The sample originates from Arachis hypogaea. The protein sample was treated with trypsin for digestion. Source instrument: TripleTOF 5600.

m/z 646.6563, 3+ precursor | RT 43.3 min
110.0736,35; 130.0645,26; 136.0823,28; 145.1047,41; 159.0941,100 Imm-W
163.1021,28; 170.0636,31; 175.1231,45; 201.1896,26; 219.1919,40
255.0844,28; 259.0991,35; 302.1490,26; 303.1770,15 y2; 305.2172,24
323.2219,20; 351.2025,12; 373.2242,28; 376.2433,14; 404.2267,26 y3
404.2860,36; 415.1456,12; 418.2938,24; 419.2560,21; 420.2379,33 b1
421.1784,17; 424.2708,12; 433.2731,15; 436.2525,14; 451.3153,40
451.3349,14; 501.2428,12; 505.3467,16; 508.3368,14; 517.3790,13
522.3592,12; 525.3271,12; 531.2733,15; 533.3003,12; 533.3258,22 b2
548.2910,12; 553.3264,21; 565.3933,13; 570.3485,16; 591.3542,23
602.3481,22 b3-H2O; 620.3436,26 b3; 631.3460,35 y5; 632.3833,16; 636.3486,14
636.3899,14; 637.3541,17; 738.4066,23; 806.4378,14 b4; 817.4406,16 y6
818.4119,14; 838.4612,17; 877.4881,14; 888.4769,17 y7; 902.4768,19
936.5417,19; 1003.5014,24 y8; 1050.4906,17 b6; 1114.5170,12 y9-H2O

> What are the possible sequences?
(itraq8)-DLSWEDAWNITQR (prob. 99%)

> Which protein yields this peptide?
Alpha-1,4 glucan phosphorylase (Ahy_A10g047551, A0A445B2U3), residues 434 to 446 (shared; other genes: 1).

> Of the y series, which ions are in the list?
y2, y3, y5, y6, y7 and y8.

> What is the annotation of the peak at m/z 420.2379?
m/z 420.2379 is b1: the first residue (D), charge 1+.

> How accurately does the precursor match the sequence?
Against the calculated m/z of 646.6601, the error is -5.9 ppm.